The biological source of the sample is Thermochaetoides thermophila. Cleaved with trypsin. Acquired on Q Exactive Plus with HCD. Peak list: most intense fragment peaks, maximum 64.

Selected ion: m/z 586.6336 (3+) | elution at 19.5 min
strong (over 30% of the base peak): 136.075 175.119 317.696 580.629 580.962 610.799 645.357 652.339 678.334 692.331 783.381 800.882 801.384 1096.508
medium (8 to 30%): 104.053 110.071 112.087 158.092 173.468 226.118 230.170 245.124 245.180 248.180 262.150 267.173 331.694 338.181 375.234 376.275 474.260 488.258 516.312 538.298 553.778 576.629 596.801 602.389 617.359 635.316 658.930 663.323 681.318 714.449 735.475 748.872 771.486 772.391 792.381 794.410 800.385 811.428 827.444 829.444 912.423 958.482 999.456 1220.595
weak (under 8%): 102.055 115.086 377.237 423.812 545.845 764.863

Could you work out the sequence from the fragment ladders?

Precursor m/z 586.6336, charge 3+, neutral mass 1756.879 Da.

Take water plus a proton (19.018) as the start and read the y series from the C-terminus:
y1 175.119: +156.101 = R
y2 262.150: +87.031 = S
y3 375.234: +113.084 = L/I
y4 538.298: +163.064 = Y
y5 652.339: +114.041 = N
y6 783.381: +131.042 = M
y7 912.423: +129.042 = E
y8 999.456: +87.033 = S
y9 1096.508: +97.052 = P
The last y ion falls 661.38 short of MH+, which corresponds to a gap, left open

b series, read from the N-terminus, starting from a proton (1.007):
b1 377.237: +376.230 = F with the terminal +229.16
b(n) 1220.595: +843.358 = a gap, left open

Given the precursor mass, the b ion at 377.237 and the y ion at 1096.508 break bonds that are 285.15 apart: a gap that fits E + R, or V + W (order open)

Sequence with mass gaps: (+229.16)-F[gap 285.15]PSEMNYLSR. Any L could be I.

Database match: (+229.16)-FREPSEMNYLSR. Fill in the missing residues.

285.15: RE, 285.144 by calculation
The peptide's calculated mass is 1756.877 Da.

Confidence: 0.99
Fragment annotation: 102.055 = E immonium, 104.053 = M immonium, 112.087 = R-NH3 immonium, 136.075 = Y immonium, 158.092 = y(1)-NH3, 175.119 = y(1), 230.170 = intact tag, 245.124 = y(2)-NH3, 262.150 = y(2), 267.173 = b(2)++, 331.694 = b(3)++, 375.234 = y(3), 377.237 = b(1), 488.258 = b(6)++, 516.312 = b(2)-NH3, 538.298 = y(4), 553.778 = b(7)++, 580.629 = p-H2O+++, 580.962 = p-NH3+++, 610.799 = b(8)++, 635.316 = y(5)-NH3, 645.357 = b(3)-NH3, 652.339 = y(5), 692.331 = b(9)++, 748.872 = b(10)++, 783.381 = y(6), 792.381 = b(11)++, 829.444 = b(5)-NH3, 912.423 = y(7), 958.482 = b(6)-NH3, 999.456 = y(8), 1096.508 = y(9), 1220.595 = b(8)